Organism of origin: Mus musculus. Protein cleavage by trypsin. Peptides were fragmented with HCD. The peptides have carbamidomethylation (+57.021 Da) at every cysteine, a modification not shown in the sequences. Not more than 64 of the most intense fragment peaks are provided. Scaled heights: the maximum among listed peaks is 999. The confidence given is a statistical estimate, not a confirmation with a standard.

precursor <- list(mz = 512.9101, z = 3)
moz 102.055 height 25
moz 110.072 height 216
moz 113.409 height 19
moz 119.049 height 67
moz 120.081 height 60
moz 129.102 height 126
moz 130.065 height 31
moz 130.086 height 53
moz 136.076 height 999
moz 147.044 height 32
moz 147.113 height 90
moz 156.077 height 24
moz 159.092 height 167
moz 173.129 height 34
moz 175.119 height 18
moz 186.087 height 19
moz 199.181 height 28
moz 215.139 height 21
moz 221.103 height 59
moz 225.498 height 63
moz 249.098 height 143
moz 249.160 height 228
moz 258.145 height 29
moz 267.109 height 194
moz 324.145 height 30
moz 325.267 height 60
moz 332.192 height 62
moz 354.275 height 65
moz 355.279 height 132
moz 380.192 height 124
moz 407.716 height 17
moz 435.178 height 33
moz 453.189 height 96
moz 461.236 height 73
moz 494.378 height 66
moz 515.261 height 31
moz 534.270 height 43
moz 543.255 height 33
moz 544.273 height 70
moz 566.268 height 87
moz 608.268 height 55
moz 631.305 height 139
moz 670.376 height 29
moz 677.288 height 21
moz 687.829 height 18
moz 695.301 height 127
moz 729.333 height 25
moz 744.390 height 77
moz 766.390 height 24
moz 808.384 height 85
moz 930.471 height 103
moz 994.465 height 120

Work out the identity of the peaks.
147.113 = y1, 332.192 = y3, 461.236 = y4, 608.268 = y5, 695.301 = y6, 808.384 = y7, 994.465 = y8, 566.268 = y9++, 543.255 = b4, 729.333 = b5, 129.102 = y1-H2O, 130.086 = y1-NH3, 258.145 = y2-NH3, 544.273 = y5-CH4SO, 631.305 = y6-CH4SO, 677.288 = y6-H2O, 744.390 = y7-CH4SO, 930.471 = y8-CH4SO, 534.270 = y9-CH4SO++, 249.160 = a2, 515.261 = a4, 186.087 = int. GQ, 249.098 = int. EH-H2O, 267.109 = int. EH, 324.145 = int. HW, 380.192 = int. LEH, 435.178 = int. EHW-H2O, 453.189 = int. EHW, 102.055 = immonium E, 110.072 = immonium H, 136.076 = immonium Y, 159.092 = immonium W

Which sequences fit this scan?
YLEHWLSM(ox)EGQK (99%)

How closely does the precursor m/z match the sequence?
The calculated m/z is 512.9099, so the error is +0.4 ppm.

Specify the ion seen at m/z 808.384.
The peak at m/z 808.384 comes from y7, that is, the last 7 residues (LSMEGQK), charge 1+.

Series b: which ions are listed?
b4 and b5.